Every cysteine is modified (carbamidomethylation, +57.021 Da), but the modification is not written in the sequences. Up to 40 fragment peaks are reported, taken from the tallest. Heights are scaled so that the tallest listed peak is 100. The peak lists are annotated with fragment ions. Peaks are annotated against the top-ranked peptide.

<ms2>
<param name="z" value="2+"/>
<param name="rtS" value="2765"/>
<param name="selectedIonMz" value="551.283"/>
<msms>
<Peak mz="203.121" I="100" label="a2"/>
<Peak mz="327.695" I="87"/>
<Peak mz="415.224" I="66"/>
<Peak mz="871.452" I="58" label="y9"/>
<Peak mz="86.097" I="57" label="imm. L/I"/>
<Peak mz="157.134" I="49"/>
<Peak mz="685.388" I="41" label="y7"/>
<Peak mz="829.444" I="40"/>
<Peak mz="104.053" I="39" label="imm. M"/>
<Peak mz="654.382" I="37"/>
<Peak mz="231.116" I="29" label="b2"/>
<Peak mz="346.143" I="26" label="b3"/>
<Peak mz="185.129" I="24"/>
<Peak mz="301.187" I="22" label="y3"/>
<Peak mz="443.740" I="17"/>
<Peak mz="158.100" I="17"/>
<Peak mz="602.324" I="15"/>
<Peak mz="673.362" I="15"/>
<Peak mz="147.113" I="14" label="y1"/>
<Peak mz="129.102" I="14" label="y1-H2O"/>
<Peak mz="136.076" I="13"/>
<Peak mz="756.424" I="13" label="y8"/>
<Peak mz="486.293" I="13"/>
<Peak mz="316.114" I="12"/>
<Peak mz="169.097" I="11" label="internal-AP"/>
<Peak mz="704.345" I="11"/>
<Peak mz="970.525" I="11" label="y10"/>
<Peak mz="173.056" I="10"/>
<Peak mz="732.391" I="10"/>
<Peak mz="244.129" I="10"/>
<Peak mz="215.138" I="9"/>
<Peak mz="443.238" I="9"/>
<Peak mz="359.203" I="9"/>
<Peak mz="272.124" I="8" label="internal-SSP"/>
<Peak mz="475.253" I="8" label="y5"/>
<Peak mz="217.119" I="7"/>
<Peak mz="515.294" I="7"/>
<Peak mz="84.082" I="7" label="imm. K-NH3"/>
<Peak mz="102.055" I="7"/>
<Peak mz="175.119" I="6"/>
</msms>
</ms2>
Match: MVDAPISSPGK, secure
Monoisotopic mass: 1100.5536 Da
Explained intensity: 48%
Bonds covered: 7 of 10
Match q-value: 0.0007
Neutral mass: 1100.551 Da
Stretches of unproven order: P5-I6, P9-G10

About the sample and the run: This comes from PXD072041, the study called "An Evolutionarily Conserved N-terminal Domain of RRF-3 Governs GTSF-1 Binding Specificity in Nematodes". Species in the dataset: Caenorhabditis briggsae and Pristionchus pacificus. Sample conditions: material: whole animals (gravid adults); genotype: wild type; treatment: IgG control (rabbit IgG); time: adult; extract: immunoprecipitation. Protease used: trypsin. Spectra were acquired by HCD fragmentation; the instrument was Q Exactive Plus.